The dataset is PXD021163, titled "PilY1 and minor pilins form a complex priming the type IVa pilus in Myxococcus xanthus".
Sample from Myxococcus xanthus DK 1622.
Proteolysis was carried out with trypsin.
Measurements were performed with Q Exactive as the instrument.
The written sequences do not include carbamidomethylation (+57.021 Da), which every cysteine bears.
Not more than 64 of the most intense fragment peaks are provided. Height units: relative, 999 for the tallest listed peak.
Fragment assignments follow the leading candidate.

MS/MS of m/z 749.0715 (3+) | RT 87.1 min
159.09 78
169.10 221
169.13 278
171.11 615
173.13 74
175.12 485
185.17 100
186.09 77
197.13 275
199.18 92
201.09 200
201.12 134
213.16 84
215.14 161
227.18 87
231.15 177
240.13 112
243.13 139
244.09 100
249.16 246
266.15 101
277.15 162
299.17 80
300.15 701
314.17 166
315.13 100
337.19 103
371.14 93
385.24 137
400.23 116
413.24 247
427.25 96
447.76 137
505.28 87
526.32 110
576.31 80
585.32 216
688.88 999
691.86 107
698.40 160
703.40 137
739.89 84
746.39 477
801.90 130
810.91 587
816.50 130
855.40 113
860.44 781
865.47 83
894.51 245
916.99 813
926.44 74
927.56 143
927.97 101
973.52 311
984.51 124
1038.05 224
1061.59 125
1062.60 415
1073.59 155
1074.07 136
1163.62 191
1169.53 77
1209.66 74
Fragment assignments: int(PV-CO) = 169.13 | b2+ = 171.11 | y1+ = 175.12 | int(LV-CO) = 185.17 | int(GQ) = 186.09 | int(PV) = 197.13 | int(IL-CO) = 199.18 | int(AE) = 201.09 | int(LV) = 213.16 | int(EI-CO) = 215.14 | int(IL) = 227.18 | int(EI) = 243.13 | b3+ = 300.15 | int(AEI) = 314.17 | a4+ = 385.24 | b4+ = 413.24 | int(AEIL) = 427.25 | b5+ = 526.32 | y12++ = 688.88 | y13++ = 746.39 | y14-H2O++ = 801.90 | y14++ = 810.91 | y15++ = 860.44 | y16++ = 916.99 | y17++ = 973.52 | y18++ = 1038.05 | y10+ = 1163.62
Top hit: VAEILVEN(deam)GRPVEFGQALFR
Probability correct: 99%
Modifications: deamidation on N8
Elemental formula: C102H161N27O30
Theoretical neutral mass: 2244.1903 Da
Precursor error: +1.1 ppm
Matched intensity: 64%
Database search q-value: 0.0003
Precursor neutral mass: 2244.193 Da
Residues whose order the peaks leave open: V1-A2, G9-R10, P11-F19